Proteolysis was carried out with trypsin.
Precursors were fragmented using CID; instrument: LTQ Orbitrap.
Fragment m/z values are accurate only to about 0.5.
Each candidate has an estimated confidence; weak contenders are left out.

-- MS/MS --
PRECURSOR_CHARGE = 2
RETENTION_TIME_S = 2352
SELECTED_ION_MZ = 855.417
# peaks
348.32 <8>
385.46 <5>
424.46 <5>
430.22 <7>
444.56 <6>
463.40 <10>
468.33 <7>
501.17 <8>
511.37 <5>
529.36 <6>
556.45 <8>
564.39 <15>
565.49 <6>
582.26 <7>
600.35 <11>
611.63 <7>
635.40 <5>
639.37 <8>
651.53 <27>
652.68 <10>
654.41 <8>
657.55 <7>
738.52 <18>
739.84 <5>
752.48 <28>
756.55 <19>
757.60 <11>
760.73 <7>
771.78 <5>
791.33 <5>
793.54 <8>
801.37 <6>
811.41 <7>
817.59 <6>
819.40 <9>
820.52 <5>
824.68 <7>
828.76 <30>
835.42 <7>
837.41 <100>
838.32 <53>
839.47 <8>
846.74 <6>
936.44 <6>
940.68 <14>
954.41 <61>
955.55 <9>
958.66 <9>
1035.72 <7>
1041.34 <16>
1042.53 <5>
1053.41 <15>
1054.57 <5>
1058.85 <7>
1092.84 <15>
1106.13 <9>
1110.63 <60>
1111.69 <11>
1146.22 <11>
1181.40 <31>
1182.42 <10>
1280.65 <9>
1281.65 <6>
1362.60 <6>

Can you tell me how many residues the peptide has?
A total of 18 residues.

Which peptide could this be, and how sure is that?
ATDAAVAGVTTTSTDNSK
P(correct): 0.99

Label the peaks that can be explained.
348.32 y(3)
430.22 b(5)
463.40 y(4)
501.17 a(6)
511.37 b(6)-H2O
529.36 b(6)
564.39 y(5)
565.49 y(5)+i
600.35 b(7)
639.37 b(8)-H2O
651.53 y(6)
652.68 y(6)+i
657.55 b(8)
738.52 b(9)-H2O
752.48 y(7)
756.55 b(9)
757.60 b(9)+i
835.42 y(8)-H2O
846.74 precursor-H2O(2+)
936.44 y(9)-H2O
940.68 b(11)-H2O
954.41 y(9)
955.55 y(9)+i
958.66 b(11)
1035.72 y(10)-H2O
1053.41 y(10)
1054.57 y(10)+i
1110.63 y(11)
1111.69 y(11)+i
1181.40 y(12)
1182.42 y(12)+i
1280.65 y(13)
1281.65 y(13)+i
1362.60 b(15)

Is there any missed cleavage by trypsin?
It has none.